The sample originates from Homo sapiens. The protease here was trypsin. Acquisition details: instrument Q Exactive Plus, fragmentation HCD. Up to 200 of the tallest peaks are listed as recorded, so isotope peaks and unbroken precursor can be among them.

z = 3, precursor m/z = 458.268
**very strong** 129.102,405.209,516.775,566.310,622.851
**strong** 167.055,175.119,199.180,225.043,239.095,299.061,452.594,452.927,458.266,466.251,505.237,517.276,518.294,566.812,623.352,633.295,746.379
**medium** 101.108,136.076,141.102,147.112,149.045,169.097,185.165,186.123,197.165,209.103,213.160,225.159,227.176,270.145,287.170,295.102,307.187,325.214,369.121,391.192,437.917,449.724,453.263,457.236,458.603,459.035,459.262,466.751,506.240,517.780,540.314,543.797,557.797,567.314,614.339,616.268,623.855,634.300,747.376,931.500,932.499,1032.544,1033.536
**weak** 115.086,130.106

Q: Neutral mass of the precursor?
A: Evaluating 3 × (m/z − 1.00728) gives 1371.782 Da.

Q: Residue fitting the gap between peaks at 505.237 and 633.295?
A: Gap of 128.058 observed, consistent with residue mass 128.059 for glutamine (Q).

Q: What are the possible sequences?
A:
  KLVTK(cam)LQNSER (prob. 90%)

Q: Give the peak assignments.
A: 175.119 y1, 391.192 y3, 505.237 y4, 633.295 y5, 746.379 y6, 931.500 y7, 466.251 y7++, 1032.544 y8, 516.775 y8++, 566.310 y9++, 622.851 y10++, 616.268 y5-NH3, 557.797 y9-NH3++, 614.339 y10-NH3++, 225.159 b2-NH3, 101.108 a1, 452.594 p-NH3+++, 458.266 p+++, 185.165 int. LV-CO, 213.160 int. LV, 287.170 int. TK(cam), 452.927 p-NH3+++ M+1, 453.263 p-NH3+++ M+2, 458.603 p+++ M+1, 466.751 y7++ M+1, 506.240 y4 M+1, 517.276 y8++ M+1, 517.780 y8++ M+2, 566.812 y9++ M+1, 567.314 y9++ M+2, 623.352 y10++ M+1, 623.855 y10++ M+2, 634.300 y5 M+1, 747.376 y6 M+1, 932.499 y7 M+1